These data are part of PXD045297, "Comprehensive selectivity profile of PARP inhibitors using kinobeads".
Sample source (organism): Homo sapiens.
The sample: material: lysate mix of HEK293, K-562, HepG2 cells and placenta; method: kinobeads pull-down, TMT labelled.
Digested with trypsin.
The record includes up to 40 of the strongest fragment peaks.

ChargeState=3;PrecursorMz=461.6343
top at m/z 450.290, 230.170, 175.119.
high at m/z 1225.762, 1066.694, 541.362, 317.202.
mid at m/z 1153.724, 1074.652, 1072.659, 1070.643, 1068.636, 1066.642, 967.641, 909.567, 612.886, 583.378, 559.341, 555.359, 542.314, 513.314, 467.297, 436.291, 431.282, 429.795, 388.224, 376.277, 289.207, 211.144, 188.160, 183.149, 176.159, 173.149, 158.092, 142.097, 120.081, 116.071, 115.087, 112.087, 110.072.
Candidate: (+229.16)-SPQK(+229.16)PIVR [98%]
Molecular formula: C57[13C]8H113N15[15N]2O15; Monoisotopic mass: 1381.8811 Da; Precursor error: -0.0 ppm; Explained intensity: 54%; Backbone bonds with an ion: 5 of 7; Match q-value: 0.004; Protein match: Serine/threonine-protein kinase B-raf (BRAF, P15056); Organism: Homo sapiens; Observed mass: 1381.881 Da
Peak annotations:
mz,ion
112.087,R-NH3 immonium
158.092,y1-NH3
175.119,y1
230.170,tag ion
289.207,a1
317.202,b1
450.290,b4^2+
467.297,y4-NH3
542.314,b3
555.359,b6^2+
583.378,int PQK(+229.16)
1066.694,y7